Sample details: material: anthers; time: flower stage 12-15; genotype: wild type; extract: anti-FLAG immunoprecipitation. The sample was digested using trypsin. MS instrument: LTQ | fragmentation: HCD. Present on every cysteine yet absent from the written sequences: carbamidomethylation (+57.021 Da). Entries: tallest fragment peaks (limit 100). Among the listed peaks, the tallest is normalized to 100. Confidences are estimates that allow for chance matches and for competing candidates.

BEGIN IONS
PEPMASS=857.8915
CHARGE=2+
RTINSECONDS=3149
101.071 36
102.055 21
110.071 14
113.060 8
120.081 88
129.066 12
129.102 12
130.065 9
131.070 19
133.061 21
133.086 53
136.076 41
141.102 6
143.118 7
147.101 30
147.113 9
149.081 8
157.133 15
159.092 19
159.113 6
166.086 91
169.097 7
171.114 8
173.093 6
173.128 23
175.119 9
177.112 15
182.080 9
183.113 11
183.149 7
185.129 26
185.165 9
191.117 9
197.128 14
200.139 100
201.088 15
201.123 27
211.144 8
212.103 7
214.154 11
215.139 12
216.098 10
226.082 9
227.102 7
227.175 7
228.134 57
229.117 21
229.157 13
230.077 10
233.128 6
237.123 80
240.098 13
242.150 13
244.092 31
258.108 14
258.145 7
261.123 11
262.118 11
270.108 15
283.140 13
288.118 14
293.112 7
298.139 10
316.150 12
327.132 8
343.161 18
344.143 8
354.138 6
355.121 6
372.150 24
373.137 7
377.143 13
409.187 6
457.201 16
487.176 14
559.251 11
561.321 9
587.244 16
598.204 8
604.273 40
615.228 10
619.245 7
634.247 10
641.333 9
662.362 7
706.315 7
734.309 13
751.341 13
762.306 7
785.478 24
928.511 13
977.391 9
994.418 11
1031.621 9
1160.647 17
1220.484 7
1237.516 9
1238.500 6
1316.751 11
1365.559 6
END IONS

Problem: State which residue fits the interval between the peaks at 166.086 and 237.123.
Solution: gap=71.037; residue=alanine (A); residue mass=71.037

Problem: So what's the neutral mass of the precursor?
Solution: The neutral mass is 1713.768 Da, from (m/z − 1.00728) × 2.

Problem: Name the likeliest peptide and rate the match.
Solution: {"NIDNFFNENEQIAF": "99%"}

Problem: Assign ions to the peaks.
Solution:
  101.071 imm(Q)
  102.055 imm(E)
  120.081 imm(F)
  166.086 y1
  200.139 a2
  228.134 b2
  237.123 y2
  343.161 b3
  354.138 int. NEQ-H2O
  372.150 int. NEQ
  373.137 int. ENE
  377.143 int. DNF
  409.187 int. NFF
  457.201 b4
  487.176 int. NENE
  587.244 b5-NH3
  604.273 b5
  734.309 b6-NH3
  751.341 b6
  977.391 b8-NH3
  994.418 b8
  1220.484 b10-NH3
  1237.516 b10
  1365.559 b11

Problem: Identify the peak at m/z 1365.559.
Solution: The ion observed at m/z 1365.559 is b11. It represents the first 11 residues (NIDNFFNENEQ), charge 1+.

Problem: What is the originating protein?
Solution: Catalase-1 (CAT1, Q96528), residues 311 to 324; the same sequence is also encoded elsewhere (other genes: 1).